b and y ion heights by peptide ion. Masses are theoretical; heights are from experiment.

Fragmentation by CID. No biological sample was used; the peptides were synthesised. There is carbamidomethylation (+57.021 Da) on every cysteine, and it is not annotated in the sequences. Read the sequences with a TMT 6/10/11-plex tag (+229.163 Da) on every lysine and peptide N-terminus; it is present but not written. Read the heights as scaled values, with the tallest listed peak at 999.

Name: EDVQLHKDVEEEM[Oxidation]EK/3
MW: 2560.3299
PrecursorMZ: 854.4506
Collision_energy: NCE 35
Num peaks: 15
376.276 143 y1
474.240 428 b2
654.887 285 b7(2+)
701.367 143 b4
712.401 999 b8(2+)
761.935 285 b9(2+)
781.396 285 y4
805.921 143 y9(2+)
814.451 285 b5
826.456 428 b10(2+)
890.978 428 b11(2+)
955.499 428 b12(2+)
1044.556 285 y13(2+)
1093.538 143 b14(2+)
1138.550 285 y7

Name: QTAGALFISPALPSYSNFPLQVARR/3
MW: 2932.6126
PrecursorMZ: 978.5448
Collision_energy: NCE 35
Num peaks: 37
331.220 10 y2
358.229 125 b1
420.264 42 y7(2+)
459.276 73 b2
501.326 31 y4
530.314 94 b3
587.335 62 b4
594.336 31 y10(2+)
629.384 42 y5
658.372 364 b5
675.867 104 y11(2+)
742.468 10 y6
767.910 177 y13(2+)
771.456 364 b6
824.452 83 y14(2+)
839.521 104 y7
859.970 83 y15(2+)
908.497 270 y16(2+)
918.525 291 b7
952.013 291 y17(2+)
1008.555 208 y18(2+)
1031.609 302 b8
1082.089 146 y19(2+)
1100.632 146 y9
1118.641 260 b9
1138.631 239 y20(2+)
1174.150 83 y21(2+)
1187.664 42 y10
1202.660 354 y22(2+)
1215.693 10 b10
1238.179 323 y23(2+)
1286.731 62 b11
1288.703 999 y24(2+)
1380.258 219 b24(2+)
1399.815 156 b12
1534.812 104 y13
1948.038 10 b17

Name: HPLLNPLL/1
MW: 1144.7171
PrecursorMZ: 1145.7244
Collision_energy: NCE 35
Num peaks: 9
367.229 140 b1
456.282 20 y4
464.282 10 b2
577.366 140 b3
690.450 300 b4
779.503 440 y7
804.493 999 b5
901.546 60 b6
1014.630 380 b7

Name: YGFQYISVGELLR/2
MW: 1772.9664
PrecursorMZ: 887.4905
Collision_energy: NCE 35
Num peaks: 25
288.203 20 y2
343.713 90 y6(2+)
387.229 10 y7(2+)
393.234 390 b1
401.287 340 y3
450.255 290 b2
525.303 10 y9(2+)
530.330 60 y4
587.351 320 y5
589.332 50 y10(2+)
597.323 400 b3
686.420 200 y6
725.382 999 b4
773.452 579 y7
1001.529 509 b6
1049.599 380 y9
1088.561 230 b7
1177.658 230 y10
1187.630 120 b8
1244.651 80 b9
1324.726 100 y11
1373.694 180 b10
1381.747 310 y12
1486.778 60 b11
1599.862 100 b12

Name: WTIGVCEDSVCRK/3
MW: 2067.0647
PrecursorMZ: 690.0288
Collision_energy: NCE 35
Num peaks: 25
346.707 10 y3(2+)
376.276 130 y1
396.242 20 y4(2+)
416.250 100 b1
439.758 999 y5(2+)
497.271 200 y6(2+)
517.297 100 b2
561.792 30 y7(2+)
630.381 120 b3
641.808 40 y8(2+)
719.853 260 y10(2+)
776.395 170 y11(2+)
786.471 160 b5
791.476 10 y4
826.919 420 y12(2+)
846.905 80 b12(2+)
878.508 80 y5
946.502 110 b6
993.535 20 y6
1075.544 70 b7
1122.578 10 y7
1190.571 280 b8
1277.603 20 b9
1282.608 30 y8
1438.698 20 y10

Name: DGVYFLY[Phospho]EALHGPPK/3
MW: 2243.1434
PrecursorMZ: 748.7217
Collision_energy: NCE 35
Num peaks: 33
285.694 30 y3(2+)
345.197 90 b1
376.276 589 y1
382.734 220 y5(2+)
402.219 30 b2
439.276 50 y6(2+)
473.328 240 y2
474.795 100 y7(2+)
501.287 80 b3
539.316 60 y8(2+)
570.381 539 y3
627.403 999 y4
660.831 60 y9(2+)
664.350 260 b4
717.373 380 y10(2+)
764.462 110 y5
790.907 30 y11(2+)
809.381 460 b11(2+)
811.419 150 b5
837.892 729 b12(2+)
872.439 110 y12(2+)
877.546 60 y6
886.418 70 b13(2+)
921.973 30 y13(2+)
924.503 170 b6
934.945 30 b14(2+)
948.583 30 y7
950.484 150 y14(2+)
1077.625 10 y8
1167.532 50 b7
1296.575 60 b8
1367.612 110 b9
1480.696 240 b10

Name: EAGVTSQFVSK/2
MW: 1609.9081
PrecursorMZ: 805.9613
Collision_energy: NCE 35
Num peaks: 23
359.213 370 b1
376.276 270 y1
430.250 260 b2
462.771 30 y6(2+)
463.308 689 y2
487.271 490 b3
562.376 410 y3
562.829 80 y8(2+)
586.340 579 b4
626.859 10 y10(2+)
687.387 340 b5
709.445 490 y4
774.419 210 b6
837.503 170 y5
902.478 340 b7
924.535 490 y6
1025.583 999 y7
1049.547 440 b8
1124.651 160 y8
1148.615 539 b9
1181.673 420 y9
1235.647 200 b10
1252.710 579 y10

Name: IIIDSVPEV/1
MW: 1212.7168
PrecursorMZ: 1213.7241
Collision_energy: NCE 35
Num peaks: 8
456.338 50 b2
569.422 60 b3
684.449 300 b4
771.481 370 b5
870.550 999 b6
871.477 70 y8
967.603 20 b7
1096.645 130 b8

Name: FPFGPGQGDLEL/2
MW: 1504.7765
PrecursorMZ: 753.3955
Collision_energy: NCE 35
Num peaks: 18
261.145 30 y2
374.229 20 y3
377.239 999 b1
489.255 60 y4
546.277 100 y5
621.360 799 b3
674.336 50 y6
678.381 330 b4
731.357 90 y7
775.434 10 b5
828.410 140 y8
832.456 40 b6
885.431 599 y9
960.514 300 b7
1017.536 30 b8
1129.552 879 y11
1132.562 110 b9
1245.646 210 b10

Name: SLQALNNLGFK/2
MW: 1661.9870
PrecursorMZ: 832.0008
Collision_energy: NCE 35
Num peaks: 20
317.202 260 b1
376.276 490 y1
430.286 310 b2
523.344 290 y2
558.345 839 b3
580.366 999 y3
629.382 759 b4
693.450 440 y4
742.466 719 b5
807.493 360 y5
856.509 340 b6
921.536 929 y6
970.552 470 b7
1034.620 649 y7
1083.636 549 b8
1105.657 739 y8
1140.657 220 b9
1233.715 370 y9
1287.726 270 b10
1346.799 180 y10

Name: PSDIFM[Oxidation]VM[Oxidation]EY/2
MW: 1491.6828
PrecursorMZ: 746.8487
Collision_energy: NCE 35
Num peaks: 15
311.124 92 y2
414.255 26 b2
458.159 395 y3
529.282 26 b3
557.228 158 y4
642.366 500 b4
704.263 184 y5
789.434 276 b5
851.331 250 y6
936.470 434 b6
964.415 13 y7
1035.538 999 b7
1079.442 13 y8
1182.574 447 b8
1311.616 26 b9

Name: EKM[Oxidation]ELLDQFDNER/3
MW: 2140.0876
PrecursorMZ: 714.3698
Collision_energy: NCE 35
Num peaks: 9
418.204 571 y3
496.778 143 b4(2+)
609.862 143 b6(2+)
667.375 999 b7(2+)
808.358 571 y6
862.453 714 b10(2+)
923.385 143 y7
983.995 285 b12(2+)
992.549 428 b4

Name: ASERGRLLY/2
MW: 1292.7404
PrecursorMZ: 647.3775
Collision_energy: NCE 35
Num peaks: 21
295.165 50 y2
301.207 130 b1
337.195 50 b4(2+)
365.706 50 b5(2+)
388.239 100 b2
389.240 110 y6(2+)
443.756 549 b6(2+)
453.761 30 y7(2+)
497.277 40 y8(2+)
500.298 559 b7(2+)
517.282 859 b3
556.841 999 b8(2+)
564.350 80 y4
621.372 430 y5
673.383 170 b4
730.405 50 b5
777.473 709 y6
886.506 30 b6
906.516 30 y7
993.548 70 y8
1112.674 20 b8